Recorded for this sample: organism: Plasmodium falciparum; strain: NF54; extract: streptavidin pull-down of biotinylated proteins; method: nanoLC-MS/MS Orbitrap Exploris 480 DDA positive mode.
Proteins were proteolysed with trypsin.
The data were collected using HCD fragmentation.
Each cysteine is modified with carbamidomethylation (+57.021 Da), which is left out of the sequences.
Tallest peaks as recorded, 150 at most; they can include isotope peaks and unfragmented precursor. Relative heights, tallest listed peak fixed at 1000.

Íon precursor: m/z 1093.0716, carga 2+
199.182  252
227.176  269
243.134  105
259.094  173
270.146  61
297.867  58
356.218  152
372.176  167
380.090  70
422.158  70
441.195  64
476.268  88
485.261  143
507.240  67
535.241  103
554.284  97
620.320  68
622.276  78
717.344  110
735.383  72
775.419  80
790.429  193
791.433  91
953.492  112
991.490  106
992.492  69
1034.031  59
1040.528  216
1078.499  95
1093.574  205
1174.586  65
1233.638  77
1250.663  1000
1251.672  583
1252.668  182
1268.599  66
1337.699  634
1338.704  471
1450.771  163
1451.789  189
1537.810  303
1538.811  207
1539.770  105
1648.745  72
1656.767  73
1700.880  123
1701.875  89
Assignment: ILEEYSLSPLSYSNLTDLK (99%)
PTMs: none; Elemental formula: C99H157N21O34; Theoretical neutral mass: 2184.1202 Da; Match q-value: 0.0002; Neutral mass: 2184.129 Da; Residues the ladder does not order: P9-L10, S13-L15, T16-K19
Marked peaks:
m/z 199.182: a2
m/z 227.176: b2
m/z 243.134: internal LE
m/z 259.094: internal EE
m/z 356.218: b3
m/z 372.176: internal LEE
m/z 422.158: internal EEY
m/z 476.268: y4
m/z 485.261: b4
m/z 535.241: internal LEEY
m/z 717.344: b6-H2O
m/z 790.429: y7
m/z 791.433: y7 isotope
m/z 953.492: y8
m/z 1040.528: y9
m/z 1233.638: y11-NH3
m/z 1250.663: y11
m/z 1251.672: y11 isotope
m/z 1252.668: y11 2nd isotope
m/z 1337.699: y12
m/z 1338.704: y12 isotope
m/z 1450.771: y13
m/z 1537.810: y14
m/z 1538.811: y14 isotope
m/z 1700.880: y15
m/z 1701.875: y15 isotope